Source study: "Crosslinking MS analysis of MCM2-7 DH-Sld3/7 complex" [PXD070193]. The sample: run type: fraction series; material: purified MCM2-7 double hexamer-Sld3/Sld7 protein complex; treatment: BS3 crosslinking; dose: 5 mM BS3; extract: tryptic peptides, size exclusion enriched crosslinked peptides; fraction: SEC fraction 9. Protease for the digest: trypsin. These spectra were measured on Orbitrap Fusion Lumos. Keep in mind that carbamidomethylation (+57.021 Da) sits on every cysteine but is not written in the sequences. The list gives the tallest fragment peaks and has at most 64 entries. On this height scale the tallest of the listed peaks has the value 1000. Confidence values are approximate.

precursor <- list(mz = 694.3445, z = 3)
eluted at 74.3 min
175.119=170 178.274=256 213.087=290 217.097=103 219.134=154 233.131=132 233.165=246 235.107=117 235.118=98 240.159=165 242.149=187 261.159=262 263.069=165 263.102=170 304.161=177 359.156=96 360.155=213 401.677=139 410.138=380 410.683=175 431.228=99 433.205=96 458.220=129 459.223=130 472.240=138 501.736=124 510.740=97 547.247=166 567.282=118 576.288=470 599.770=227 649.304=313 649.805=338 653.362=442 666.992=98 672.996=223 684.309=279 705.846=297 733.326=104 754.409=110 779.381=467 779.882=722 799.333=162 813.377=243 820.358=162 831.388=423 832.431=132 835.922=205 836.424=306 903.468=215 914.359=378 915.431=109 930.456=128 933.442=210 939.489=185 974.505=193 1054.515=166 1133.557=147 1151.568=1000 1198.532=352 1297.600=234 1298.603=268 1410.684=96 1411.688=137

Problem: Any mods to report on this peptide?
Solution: No, nothing to report.

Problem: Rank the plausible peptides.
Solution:
* LQETPDFVPDGQTPHSISL 0.99

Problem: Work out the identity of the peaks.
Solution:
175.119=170 [?] 178.274=256 [?] 213.087=290 [?] 217.097=103 [?] 219.134=154 [y2+] 233.131=132 [?] 233.165=246 [?] 235.107=117 [?] 235.118=98 [?] 240.159=165 [?] 242.149=187 [b2+] 261.159=262 [?] 263.069=165 [?] 263.102=170 [?] 304.161=177 [?] 359.156=96 [internal-QET] 360.155=213 [internal-PDF] 401.677=139 [?] 410.138=380 [?] 410.683=175 [?] 431.228=99 [?] 433.205=96 [?] 458.220=129 [?] 459.223=130 [internal-PDFV] 472.240=138 [b4+] 501.736=124 [?] 510.740=97 [?] 547.247=166 [?] 567.282=118 [y11-H2O++] 576.288=470 [y11++] 599.770=227 [?] 649.304=313 [?] 649.805=338 [?] 653.362=442 [y6+] 666.992=98 [?] 672.996=223 [?] 684.309=279 [?] 705.846=297 [?] 733.326=104 [?] 754.409=110 [y7+] 779.381=467 [?] 779.882=722 [?] 799.333=162 [?] 813.377=243 [b7-H2O+] 820.358=162 [?] 831.388=423 [b7+] 832.431=132 [?] 835.922=205 [?] 836.424=306 [?] 903.468=215 [?] 914.359=378 [?] 915.431=109 [?] 930.456=128 [b8+] 933.442=210 [?] 939.489=185 [y9+] 974.505=193 [?] 1054.515=166 [y10+] 1133.557=147 [y11-H2O+] 1151.568=1000 [y11+] 1198.532=352 [?] 1297.600=234 [?] 1298.603=268 [?] 1410.684=96 [?] 1411.688=137 [?]

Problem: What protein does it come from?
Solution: DNA replication licensing factor MCM4 (MCM4, P30665), residues 399 to 417.

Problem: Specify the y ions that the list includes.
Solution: y2, y6, y7, y9, y10 and y11.